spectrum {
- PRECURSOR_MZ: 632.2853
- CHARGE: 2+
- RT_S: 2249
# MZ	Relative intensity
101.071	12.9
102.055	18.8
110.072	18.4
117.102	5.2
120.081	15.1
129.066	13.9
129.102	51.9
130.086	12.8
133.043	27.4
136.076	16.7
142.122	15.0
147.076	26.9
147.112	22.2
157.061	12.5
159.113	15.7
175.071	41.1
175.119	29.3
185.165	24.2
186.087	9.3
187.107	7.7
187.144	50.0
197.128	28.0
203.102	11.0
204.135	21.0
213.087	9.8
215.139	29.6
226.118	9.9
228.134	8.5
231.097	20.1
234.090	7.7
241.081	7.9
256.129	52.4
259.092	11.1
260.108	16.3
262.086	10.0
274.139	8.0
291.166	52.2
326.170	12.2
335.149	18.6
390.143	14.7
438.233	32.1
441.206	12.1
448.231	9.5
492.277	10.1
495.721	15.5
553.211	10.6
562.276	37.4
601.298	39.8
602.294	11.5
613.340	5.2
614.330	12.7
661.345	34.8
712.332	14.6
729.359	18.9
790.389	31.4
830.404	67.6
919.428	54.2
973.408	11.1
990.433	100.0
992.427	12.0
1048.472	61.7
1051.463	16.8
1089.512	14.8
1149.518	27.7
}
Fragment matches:
* 147.112 = y1 +K
* 204.135 = y2 +G
* 291.166 = y3 +S
* 438.233 = y4 +F
* 601.298 = y5 +Y
* 729.359 = y6 +Q
* 830.404 = y7 +T
* 990.433 = y8 +C[Carbamidomethyl]
* 495.721 = y8++
* 1089.512 = y9 +V
* 175.071 = b2 +SS
* 274.139 = b3 +V
* 973.408 = b8
* 129.102 = y1-H2O
* 130.086 = y1-NH3
* 187.107 = y2-NH3
* 712.332 = y6-NH3
* 157.061 = b2-H2O
* 256.129 = b3-H2O
* 147.076 = a2
* 234.090 = int. C[Carbamidomethyl]T-CO
* 260.108 = int. VC[Carbamidomethyl]
* 262.086 = int. C[Carbamidomethyl]T
* 390.143 = int. C[Carbamidomethyl]TQ
* 101.071 = immonium Q
* 120.081 = immonium F
* 133.043 = immonium C(cam)
* 136.076 = immonium Y
Best candidate: SSVC[Carbamidomethyl]TQYFSGK 0.99
Precursor error: -3.2 ppm
Intensity explained: 51%
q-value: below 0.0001
Source protein: Apolipophorins (100120378, A0A7M7G5E8)
Residues: 2988-2998
Measured neutral mass: 1262.556 Da
Likely interfering peptide: ITEEEVNIC[Carbamidomethyl]R [z=2] - y1 175.119, b2 215.139, y2 335.149, y3 448.231, y4 562.276, y5 661.345, y6 790.389, y7 919.428, y8 1048.472, y9 1149.518

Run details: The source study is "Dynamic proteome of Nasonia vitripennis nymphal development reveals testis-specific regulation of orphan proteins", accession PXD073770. The sample was obtained from Nasonia vitripennis. The peptides result from digestion with trypsin. The spectra were recorded on Q Exactive HF.